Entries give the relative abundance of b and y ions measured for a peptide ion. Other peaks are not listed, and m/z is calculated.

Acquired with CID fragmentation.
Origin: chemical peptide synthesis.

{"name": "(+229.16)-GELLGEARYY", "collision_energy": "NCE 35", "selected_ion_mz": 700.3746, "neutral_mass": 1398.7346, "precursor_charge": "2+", "peakList": [[287.192, 10, "b1"], [345.145, 30, "y2"], [416.234, 70, "b2"], [492.761, 10, "y8^2"], [501.246, 30, "y3"], [528.306, 210, "b8^2"], [529.318, 70, "b3"], [557.282, 10, "y9^2"], [572.283, 230, "y4"], [609.838, 999, "b9^2"], [642.402, 90, "b4"], [758.347, 40, "y6"], [828.466, 220, "b6"], [871.431, 40, "y7"], [899.504, 30, "b7"], [984.515, 50, "y8"], [1055.605, 10, "b8"]]}

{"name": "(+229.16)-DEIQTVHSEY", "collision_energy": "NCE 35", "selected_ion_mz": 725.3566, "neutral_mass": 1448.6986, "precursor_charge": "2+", "peakList": [[345.197, 50, "b1"], [398.156, 10, "y3"], [474.240, 40, "b2"], [526.782, 749, "b7^2"], [535.215, 420, "y4"], [553.262, 10, "y9^2"], [570.298, 509, "b8^2"], [587.324, 80, "b3"], [634.820, 999, "b9^2"], [715.382, 140, "b4"], [735.331, 30, "y6"], [816.430, 200, "b5"], [863.389, 10, "y7"], [915.498, 829, "b6"], [976.473, 30, "y8"], [1052.557, 100, "b7"], [1105.516, 20, "y9"], [1139.589, 10, "b8"]]}

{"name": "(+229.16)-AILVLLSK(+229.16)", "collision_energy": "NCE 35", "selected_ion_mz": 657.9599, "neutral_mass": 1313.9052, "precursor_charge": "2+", "peakList": [[301.207, 430, "b1"], [376.276, 290, "y1"], [414.291, 609, "b2"], [463.308, 779, "y2"], [527.375, 879, "b3"], [576.392, 749, "y3"], [626.444, 999, "b4"], [689.476, 979, "y4"], [739.528, 799, "b5"], [788.544, 709, "y5"], [852.612, 509, "b6"], [901.628, 719, "y6"], [939.644, 190, "b7"], [1014.712, 340, "y7"]]}

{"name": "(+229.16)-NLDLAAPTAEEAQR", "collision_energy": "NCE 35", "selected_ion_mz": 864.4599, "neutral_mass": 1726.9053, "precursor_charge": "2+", "peakList": [[344.213, 120, "b1"], [374.215, 90, "y3"], [457.297, 130, "b2"], [503.257, 140, "y4"], [572.324, 999, "b3"], [632.300, 20, "y5"], [685.408, 240, "b4"], [703.337, 40, "y6"], [756.445, 470, "b5"], [804.385, 20, "y7"], [827.482, 669, "b6"], [901.437, 599, "y8"], [972.474, 370, "y9"], [1025.583, 40, "b8"], [1043.512, 350, "y10"], [1096.620, 40, "b9"], [1156.596, 969, "y11"], [1225.663, 130, "b10"], [1271.623, 240, "y12"], [1354.705, 100, "b11"], [1384.707, 100, "y13"], [1425.742, 40, "b12"], [1553.801, 70, "b13"]]}

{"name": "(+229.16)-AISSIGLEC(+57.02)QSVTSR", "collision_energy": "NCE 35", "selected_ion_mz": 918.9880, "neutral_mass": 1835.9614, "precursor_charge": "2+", "peakList": [[301.207, 350, "b1"], [363.199, 70, "y3"], [414.291, 490, "b2"], [462.267, 50, "y4"], [483.719, 50, "y8^2"], [501.323, 320, "b3"], [540.261, 10, "y9^2"], [549.299, 90, "y5"], [588.355, 529, "b4"], [625.314, 10, "y11^2"], [677.358, 80, "y6"], [701.440, 460, "b5"], [712.346, 20, "y13^2"], [758.461, 370, "b6"], [768.888, 20, "y14^2"], [837.388, 509, "y7"], [871.545, 360, "b7"], [966.431, 270, "y8"], [1000.588, 470, "b8"], [1079.515, 160, "y9"], [1136.536, 999, "y10"], [1160.618, 90, "b9"], [1249.620, 250, "y11"], [1288.677, 130, "b10"], [1336.653, 290, "y12"], [1375.709, 70, "b11"], [1423.685, 719, "y13"], [1474.777, 100, "b12"], [1536.769, 330, "y14"], [1575.825, 40, "b13"], [1662.857, 80, "b14"]]}

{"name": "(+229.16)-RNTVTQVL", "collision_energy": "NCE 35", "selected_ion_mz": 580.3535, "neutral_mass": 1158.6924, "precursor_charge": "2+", "peakList": [[231.170, 20, "y2"], [350.719, 10, "b4^2"], [359.229, 10, "y3"], [386.271, 20, "b1"], [401.243, 40, "b5^2"], [465.272, 999, "b6^2"], [500.314, 260, "b2"], [514.806, 549, "b7^2"], [559.345, 80, "y5"], [700.430, 50, "b4"], [801.478, 40, "b5"], [929.537, 130, "b6"], [1028.605, 10, "b7"]]}

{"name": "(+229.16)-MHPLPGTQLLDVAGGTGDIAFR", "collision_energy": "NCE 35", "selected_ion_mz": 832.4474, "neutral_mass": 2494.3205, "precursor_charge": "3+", "peakList": [[322.187, 40, "y2"], [393.224, 70, "y3"], [482.746, 10, "y10^2"], [498.270, 50, "b2"], [506.309, 80, "y4"], [532.280, 10, "y11^2"], [546.297, 60, "b8^2"], [589.794, 30, "y12^2"], [602.839, 190, "b9^2"], [621.336, 70, "y5"], [678.357, 180, "y6"], [702.878, 50, "y14^2"], [708.406, 320, "b4"], [766.907, 999, "y15^2"], [779.405, 190, "y7"], [801.947, 869, "b13^2"], [805.459, 40, "b5"], [817.431, 90, "y16^2"], [836.426, 140, "y8"], [845.942, 30, "y17^2"], [858.969, 100, "b15^2"], [862.481, 20, "b6"], [893.448, 569, "y9"], [894.468, 430, "y18^2"], [909.493, 170, "b16^2"], [938.003, 80, "b17^2"], [951.010, 10, "y19^2"], [963.528, 10, "b7"], [964.485, 370, "y10"], [995.517, 120, "b18^2"], [999.536, 40, "y20^2"], [1052.059, 130, "b19^2"], [1063.553, 70, "y11"], [1068.066, 10, "y21^2"], [1087.578, 230, "b20^2"], [1091.587, 10, "b8"], [1161.112, 110, "b21^2"], [1178.580, 110, "y12"], [1204.671, 10, "b9"], [1291.664, 40, "y13"], [1404.748, 10, "y14"]]}

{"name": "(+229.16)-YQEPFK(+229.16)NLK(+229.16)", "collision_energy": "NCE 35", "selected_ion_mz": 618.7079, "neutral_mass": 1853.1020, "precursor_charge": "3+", "peakList": [[376.276, 184, "y1"], [393.234, 143, "b1"], [480.834, 82, "y4^2"], [489.360, 102, "y2"], [521.292, 143, "b2"], [554.368, 61, "y5^2"], [602.895, 591, "y6^2"], [603.403, 999, "y3"], [626.361, 82, "b6^2"], [650.335, 449, "b3"], [667.416, 82, "y7^2"], [683.382, 245, "b7^2"], [731.445, 265, "y8^2"], [739.924, 184, "b8^2"], [894.456, 41, "b5"], [1204.782, 20, "y6"]]}

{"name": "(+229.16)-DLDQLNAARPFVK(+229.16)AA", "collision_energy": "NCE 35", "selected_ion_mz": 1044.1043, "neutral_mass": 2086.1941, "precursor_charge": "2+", "peakList": [[345.197, 50, "b1"], [458.281, 30, "b2"], [518.350, 60, "y3"], [573.308, 290, "b3"], [580.361, 20, "y9^2"], [613.838, 20, "b9^2"], [617.418, 30, "y4"], [637.383, 30, "y10^2"], [693.925, 20, "y11^2"], [701.367, 130, "b4"], [735.899, 10, "b11^2"], [757.954, 949, "y12^2"], [785.433, 30, "b12^2"], [814.451, 70, "b5"], [815.467, 50, "y13^2"], [861.540, 260, "y6"], [872.009, 999, "y14^2"], [928.494, 100, "b6"], [964.062, 350, "b13^2"], [999.531, 360, "b7"], [1017.641, 80, "y7"], [1070.568, 50, "b8"], [1088.678, 50, "y8"], [1159.715, 80, "y9"], [1226.669, 100, "b9"], [1273.758, 80, "y10"], [1386.842, 50, "y11"], [1470.790, 10, "b11"], [1514.901, 200, "y12"], [1569.859, 40, "b12"], [1629.927, 30, "y13"], [1743.011, 40, "y14"]]}